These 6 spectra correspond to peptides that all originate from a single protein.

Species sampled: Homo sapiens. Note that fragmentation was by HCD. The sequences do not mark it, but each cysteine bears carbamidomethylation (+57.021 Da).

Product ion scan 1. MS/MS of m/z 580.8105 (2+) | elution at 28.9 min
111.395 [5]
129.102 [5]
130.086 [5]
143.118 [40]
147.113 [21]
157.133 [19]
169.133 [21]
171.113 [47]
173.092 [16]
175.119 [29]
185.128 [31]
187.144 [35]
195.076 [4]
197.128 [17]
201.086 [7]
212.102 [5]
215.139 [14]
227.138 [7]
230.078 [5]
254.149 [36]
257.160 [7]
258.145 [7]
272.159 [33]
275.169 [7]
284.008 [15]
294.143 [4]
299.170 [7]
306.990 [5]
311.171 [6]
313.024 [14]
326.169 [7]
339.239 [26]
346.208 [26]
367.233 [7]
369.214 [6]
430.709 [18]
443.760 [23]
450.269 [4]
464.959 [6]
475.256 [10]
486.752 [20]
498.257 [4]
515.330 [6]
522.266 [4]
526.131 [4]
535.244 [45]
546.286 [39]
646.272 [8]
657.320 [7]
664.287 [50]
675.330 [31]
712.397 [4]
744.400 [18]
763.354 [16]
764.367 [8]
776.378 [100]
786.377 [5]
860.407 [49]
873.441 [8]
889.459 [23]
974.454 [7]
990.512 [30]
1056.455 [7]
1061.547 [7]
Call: VATLTEAEAQK
ID confidence: 0.99
Peak labels: 147.113 y_1; 275.169 y_2; 346.208 y_3; 475.256 y_4; 546.286 y_5; 675.330 y_6; 776.378 y_7; 889.459 y_8; 990.512 y_9; 1061.547 y_10; 171.113 b_2; 272.159 b_3; 129.102 y_1-H2O; 130.086 y_1-NH3; 257.160 y_2-H2O; 258.145 y_2-NH3; 657.320 y_6-H2O; 486.752 y_9-H2O++; 522.266 y_10-H2O++; 254.149 b_3-H2O; 367.233 b_4-H2O; 143.118 a_2; 173.092 internal AT; 187.144 internal TL-CO; 197.128 internal TL-H2O; 201.086 internal EA; 215.139 internal TL

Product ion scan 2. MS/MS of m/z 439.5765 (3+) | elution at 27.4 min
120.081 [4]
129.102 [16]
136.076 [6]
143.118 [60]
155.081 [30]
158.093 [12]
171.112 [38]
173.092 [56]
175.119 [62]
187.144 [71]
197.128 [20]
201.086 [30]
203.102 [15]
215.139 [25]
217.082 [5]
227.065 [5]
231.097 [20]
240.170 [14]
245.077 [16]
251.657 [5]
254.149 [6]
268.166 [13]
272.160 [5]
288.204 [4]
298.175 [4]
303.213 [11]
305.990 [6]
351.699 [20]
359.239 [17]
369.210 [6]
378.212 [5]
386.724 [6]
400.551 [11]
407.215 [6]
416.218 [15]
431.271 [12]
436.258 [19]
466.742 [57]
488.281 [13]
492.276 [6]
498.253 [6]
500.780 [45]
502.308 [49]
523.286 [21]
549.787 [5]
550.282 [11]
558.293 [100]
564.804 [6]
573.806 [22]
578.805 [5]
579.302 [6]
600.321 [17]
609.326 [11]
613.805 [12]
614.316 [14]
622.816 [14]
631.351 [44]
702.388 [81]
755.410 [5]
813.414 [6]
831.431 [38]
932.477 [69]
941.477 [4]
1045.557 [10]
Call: VATLTEAEAQKR
ID confidence: 0.99
Peak labels: 175.119 y_1; 303.213 y_2; 431.271 y_3; 502.308 y_4; 251.657 y_4++; 631.351 y_5; 702.388 y_6; 351.699 y_6++; 831.431 y_7; 416.218 y_7++; 932.477 y_8; 466.742 y_8++; 1045.557 y_9; 523.286 y_9++; 573.806 y_10++; 609.326 y_11++; 171.112 b_2; 272.160 b_3; 158.093 y_1-NH3; 813.414 y_7-H2O; 407.215 y_7-H2O++; 564.804 y_10-H2O++; 600.321 y_11-H2O++; 254.149 b_3-H2O; 143.118 a_2; 155.081 internal AT-H2O; 173.092 internal AT; 187.144 internal TL-CO; 197.128 internal TL-H2O; 201.086 internal EA; 203.102 internal TE-CO; 215.139 internal TL; 231.097 internal TE

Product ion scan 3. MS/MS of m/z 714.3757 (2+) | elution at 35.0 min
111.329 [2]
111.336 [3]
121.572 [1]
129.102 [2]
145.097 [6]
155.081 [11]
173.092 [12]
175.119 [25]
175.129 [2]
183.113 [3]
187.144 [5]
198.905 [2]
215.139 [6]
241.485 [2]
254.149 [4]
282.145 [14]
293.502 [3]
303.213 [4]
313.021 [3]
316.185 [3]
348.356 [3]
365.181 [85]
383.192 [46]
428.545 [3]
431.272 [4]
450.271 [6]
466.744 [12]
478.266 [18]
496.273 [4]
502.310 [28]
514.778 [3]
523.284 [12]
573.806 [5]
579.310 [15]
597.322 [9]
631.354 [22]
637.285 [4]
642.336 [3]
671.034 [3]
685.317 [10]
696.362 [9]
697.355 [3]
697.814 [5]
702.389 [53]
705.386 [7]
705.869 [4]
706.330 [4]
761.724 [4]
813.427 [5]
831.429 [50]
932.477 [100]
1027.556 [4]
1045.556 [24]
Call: [Gln->pyro-Glu]-QVATLTEAEAQKR
ID confidence: 0.99
Peak labels: 175.119 y_1; 303.213 y_2; 431.272 y_3; 502.310 y_4; 631.354 y_5; 702.389 y_6; 831.429 y_7; 932.477 y_8; 466.744 y_8++; 1045.556 y_9; 523.284 y_9++; 573.806 y_10++; 282.145 b_3; 383.192 b_4; 496.273 b_5; 597.322 b_6; 813.427 y_7-H2O; 1027.556 y_9-H2O; 365.181 b_4-H2O; 478.266 b_5-H2O; 579.310 b_6-H2O; 183.113 a_2; 254.149 a_3; 705.869 parent-NH3++; 145.097 internal AT-CO; 155.081 internal AT-H2O; 173.092 internal AT; 187.144 internal TL-CO; 215.139 internal TL; 316.185 internal TLT

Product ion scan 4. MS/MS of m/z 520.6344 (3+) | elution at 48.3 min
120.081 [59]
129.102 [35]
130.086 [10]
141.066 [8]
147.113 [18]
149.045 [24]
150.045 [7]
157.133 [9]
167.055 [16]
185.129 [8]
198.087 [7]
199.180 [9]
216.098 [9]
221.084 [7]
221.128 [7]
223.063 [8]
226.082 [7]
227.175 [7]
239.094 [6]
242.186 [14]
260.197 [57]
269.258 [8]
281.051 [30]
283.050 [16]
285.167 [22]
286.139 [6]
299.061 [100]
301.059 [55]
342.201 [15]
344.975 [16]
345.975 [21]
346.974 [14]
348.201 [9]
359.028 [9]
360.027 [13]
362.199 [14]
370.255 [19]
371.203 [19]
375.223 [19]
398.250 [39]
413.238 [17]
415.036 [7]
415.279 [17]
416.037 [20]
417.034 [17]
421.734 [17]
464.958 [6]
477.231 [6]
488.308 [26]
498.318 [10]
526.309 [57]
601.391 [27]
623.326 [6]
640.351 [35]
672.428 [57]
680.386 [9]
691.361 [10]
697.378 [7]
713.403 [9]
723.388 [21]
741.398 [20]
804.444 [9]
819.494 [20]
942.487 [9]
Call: RQIQNTFAILDLK
ID confidence: 0.99
Peak labels: 147.113 y_1; 260.197 y_2; 375.223 y_3; 488.308 y_4; 601.391 y_5; 672.428 y_6; 819.494 y_7; 285.167 b_2; 398.250 b_3; 526.309 b_4; 640.351 b_5; 741.398 b_6; 371.203 b_6++; 129.102 y_1-H2O; 130.086 y_1-NH3; 242.186 y_2-H2O; 623.326 b_5-NH3; 723.388 b_6-H2O; 362.199 b_6-H2O++; 370.255 a_3; 713.403 a_6; 157.133 internal AI-CO; 185.129 internal AI; 198.087 internal NT-H2O; 199.180 internal IL-CO; 216.098 internal NT; 227.175 internal IL; 342.201 internal ILD; 413.238 internal AILD; 120.081 Imm-F

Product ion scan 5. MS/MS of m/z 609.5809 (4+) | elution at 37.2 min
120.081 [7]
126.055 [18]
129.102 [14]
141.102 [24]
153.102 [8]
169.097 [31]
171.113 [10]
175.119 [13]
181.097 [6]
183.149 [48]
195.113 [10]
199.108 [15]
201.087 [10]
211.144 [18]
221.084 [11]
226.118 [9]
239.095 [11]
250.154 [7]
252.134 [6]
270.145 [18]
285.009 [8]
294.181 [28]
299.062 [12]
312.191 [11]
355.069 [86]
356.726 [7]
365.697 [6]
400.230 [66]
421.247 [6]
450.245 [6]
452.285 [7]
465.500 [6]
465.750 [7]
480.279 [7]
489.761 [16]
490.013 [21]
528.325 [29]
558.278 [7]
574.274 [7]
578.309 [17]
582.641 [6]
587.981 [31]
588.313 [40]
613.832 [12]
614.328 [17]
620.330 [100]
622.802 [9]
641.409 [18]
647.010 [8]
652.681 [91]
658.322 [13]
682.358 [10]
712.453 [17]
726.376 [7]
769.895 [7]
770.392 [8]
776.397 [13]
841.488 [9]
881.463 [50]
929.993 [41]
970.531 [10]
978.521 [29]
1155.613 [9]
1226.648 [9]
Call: APTPIPPPITSHAGQEEALKPQR
ID confidence: 0.99
Peak labels: 175.119 y_1; 400.230 y_3; 528.325 y_4; 641.409 y_5; 712.453 y_6; 356.726 y_6++; 841.488 y_7; 421.247 y_7++; 970.531 y_8; 1155.613 y_10; 578.309 y_10++; 1226.648 y_11; 613.832 y_11++; 682.358 y_12++; 776.397 y_14++; 881.463 y_16++; 587.981 y_16+++; 929.993 y_17++; 620.330 y_17+++; 978.521 y_18++; 652.681 y_18+++; 169.097 b_2; 270.145 b_3; 480.279 b_5; 252.134 b_3-H2O; 141.102 a_2; 452.285 a_5; 171.113 internal PT-CO; 181.097 internal PT-H2O; 183.149 internal PI-CO; 195.113 internal PP; 199.108 internal PT; 201.087 internal EA; 211.144 internal PI; 226.118 internal PQ; 294.181 internal TPI-H2O; 312.191 internal TPI; 588.313 y_16+++ isotope

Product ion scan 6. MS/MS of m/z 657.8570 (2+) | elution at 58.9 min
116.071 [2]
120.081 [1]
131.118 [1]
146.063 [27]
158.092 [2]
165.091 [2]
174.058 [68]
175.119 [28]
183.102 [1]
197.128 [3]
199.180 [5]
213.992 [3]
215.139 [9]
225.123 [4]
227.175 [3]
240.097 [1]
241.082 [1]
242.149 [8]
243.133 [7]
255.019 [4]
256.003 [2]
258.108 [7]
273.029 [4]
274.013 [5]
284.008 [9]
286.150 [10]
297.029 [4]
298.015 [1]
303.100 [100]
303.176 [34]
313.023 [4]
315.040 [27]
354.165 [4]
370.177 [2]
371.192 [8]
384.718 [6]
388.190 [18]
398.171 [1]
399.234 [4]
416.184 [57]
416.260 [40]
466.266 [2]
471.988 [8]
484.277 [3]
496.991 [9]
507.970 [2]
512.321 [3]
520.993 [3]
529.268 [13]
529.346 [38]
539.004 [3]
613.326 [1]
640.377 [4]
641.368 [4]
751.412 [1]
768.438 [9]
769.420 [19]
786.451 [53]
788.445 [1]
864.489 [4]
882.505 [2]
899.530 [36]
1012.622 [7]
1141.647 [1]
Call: [Acetyl]-MELLQELLQR
ID confidence: 0.99
Peak labels: 175.119 y_1; 303.176 y_2; 416.260 y_3; 529.346 y_4; 786.451 y_6; 899.530 y_7; 1012.622 y_8; 1141.647 y_9; 174.058 b_1; 303.100 b_2; 416.184 b_3; 529.268 b_4; 158.092 y_1-NH3; 286.150 y_2-NH3; 399.234 y_3-NH3; 512.321 y_4-NH3; 640.377 y_5-H2O; 768.438 y_6-H2O; 769.420 y_6-NH3; 384.718 y_6-H2O++; 882.505 y_7-NH3; 398.171 b_3-H2O; 146.063 a_1; 388.190 a_3; 199.180 internal LL-CO; 215.139 internal EL-CO; 225.123 internal EL-H2O; 227.175 internal LL; 240.097 internal QE-H2O; 242.149 internal LQ; 243.133 internal EL; 258.108 internal QE; 371.192 internal LQE; 484.277 internal ELLQ

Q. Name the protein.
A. Uncharacterized protein C8orf74 (C8orf74, Q6P047).

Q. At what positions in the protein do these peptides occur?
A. QVATLTEAEAQKR (167-179), VATLTEAEAQK (168-178), VATLTEAEAQKR (168-179), MELLQELLQR (230-239), RQIQNTFAILDLK (239-251), APTPIPPPITSHAGQEEALKPQR (261-283).

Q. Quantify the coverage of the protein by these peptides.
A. In residues: 58 of 294, or 20%.